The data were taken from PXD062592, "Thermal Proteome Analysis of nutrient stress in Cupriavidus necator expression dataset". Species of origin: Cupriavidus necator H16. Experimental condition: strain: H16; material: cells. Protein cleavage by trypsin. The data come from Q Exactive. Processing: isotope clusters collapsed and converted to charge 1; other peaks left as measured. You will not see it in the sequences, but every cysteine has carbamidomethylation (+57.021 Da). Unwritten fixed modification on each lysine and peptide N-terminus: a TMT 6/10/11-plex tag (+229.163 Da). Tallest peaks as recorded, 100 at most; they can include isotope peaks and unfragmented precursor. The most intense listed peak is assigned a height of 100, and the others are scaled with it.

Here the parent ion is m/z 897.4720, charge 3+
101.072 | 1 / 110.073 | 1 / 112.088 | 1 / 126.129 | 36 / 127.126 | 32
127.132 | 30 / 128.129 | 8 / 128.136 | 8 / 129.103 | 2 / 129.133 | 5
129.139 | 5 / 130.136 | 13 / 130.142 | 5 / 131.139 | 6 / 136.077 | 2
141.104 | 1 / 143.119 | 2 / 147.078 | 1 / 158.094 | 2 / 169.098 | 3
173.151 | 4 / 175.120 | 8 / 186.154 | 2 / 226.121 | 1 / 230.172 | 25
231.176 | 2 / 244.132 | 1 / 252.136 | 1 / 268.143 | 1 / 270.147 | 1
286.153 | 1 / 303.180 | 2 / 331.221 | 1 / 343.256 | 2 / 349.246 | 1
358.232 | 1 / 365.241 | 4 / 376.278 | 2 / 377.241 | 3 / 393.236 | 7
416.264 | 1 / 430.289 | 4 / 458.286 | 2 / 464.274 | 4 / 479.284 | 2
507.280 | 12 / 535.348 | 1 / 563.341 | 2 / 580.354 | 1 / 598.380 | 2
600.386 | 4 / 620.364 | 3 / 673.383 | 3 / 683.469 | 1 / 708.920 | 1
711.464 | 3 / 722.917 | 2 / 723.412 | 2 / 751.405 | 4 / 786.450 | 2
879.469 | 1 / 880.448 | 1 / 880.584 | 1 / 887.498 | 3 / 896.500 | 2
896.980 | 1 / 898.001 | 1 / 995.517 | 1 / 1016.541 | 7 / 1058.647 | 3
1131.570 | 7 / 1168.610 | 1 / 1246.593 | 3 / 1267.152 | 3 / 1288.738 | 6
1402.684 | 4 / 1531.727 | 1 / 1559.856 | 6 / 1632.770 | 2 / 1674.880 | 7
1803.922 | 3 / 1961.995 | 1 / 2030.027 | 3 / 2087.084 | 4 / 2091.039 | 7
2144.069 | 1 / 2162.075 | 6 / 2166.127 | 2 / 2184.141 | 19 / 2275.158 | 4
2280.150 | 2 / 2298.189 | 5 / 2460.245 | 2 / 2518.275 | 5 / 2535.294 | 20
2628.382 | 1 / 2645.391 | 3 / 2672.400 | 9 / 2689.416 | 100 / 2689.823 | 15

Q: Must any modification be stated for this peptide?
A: Nope.

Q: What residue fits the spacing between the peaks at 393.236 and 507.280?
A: Observed 114.044, residue mass 114.043, matched to asparagine (N).

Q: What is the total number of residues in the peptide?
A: 20 amino acid residues.

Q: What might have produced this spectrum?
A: YNPPKTEGVDDETGEALIQR
Posterior probability: 0.99

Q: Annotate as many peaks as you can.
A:
- Q immonium, 101.072
- R-NH3 immonium, 112.088
- tag reporter, 126.129
- tag reporter, 127.126
- tag reporter, 127.132
- tag reporter, 128.129
- tag reporter, 128.136
- tag reporter, 129.133
- tag reporter, 129.139
- tag reporter, 130.136
- tag reporter, 130.142
- tag reporter, 131.139
- Y immonium, 136.077
- y(1)-NH3, 158.094
- y(1), 175.120
- cleaved tag, 230.172
- cleaved tag iso1, 231.176
- y(2)-NH3, 286.153
- y(2), 303.180
- a(1), 365.241
- b(1), 393.236
- y(3), 416.264
- a(2), 479.284
- b(2), 507.280
- b(6)²⁺, 580.354
- y(5), 600.386
- b(8)²⁺, 673.383
- b(9)²⁺, 722.917
- b(9)²⁺ iso1, 723.412
- y(7), 786.450
- y(8), 887.498
- y(16)²⁺, 995.517
- y(9), 1016.541
- b(5), 1058.647
- y(10), 1131.570
- y(11), 1246.593
- b(7), 1288.738
- y(13), 1402.684
- y(14), 1531.727
- b(10), 1559.856
- y(15), 1632.770
- b(11), 1674.880
- b(12), 1803.922
- b(14), 1961.995
- y(17), 2087.084
- b(15), 2091.039
- b(16)-H2O, 2144.069
- b(16), 2162.075
- y(18)-H2O, 2166.127
- y(18), 2184.141
- b(17), 2275.158
- y(19), 2298.189

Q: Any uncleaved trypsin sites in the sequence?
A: Missed cleavages: 1; C-terminal to K5.

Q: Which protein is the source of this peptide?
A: Adenylate kinase (adk, Q0KE20), residues 137 to 156.

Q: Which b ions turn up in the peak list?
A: b1, b2, b5, b6, b7, b8, b9, b10, b11, b12, b14, b15, b16 and b17.

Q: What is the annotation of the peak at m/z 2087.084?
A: m/z 2087.084 is labelled y(17), which refers to the last 17 residues (PKTEGVDDETGEALIQR), charge 1+.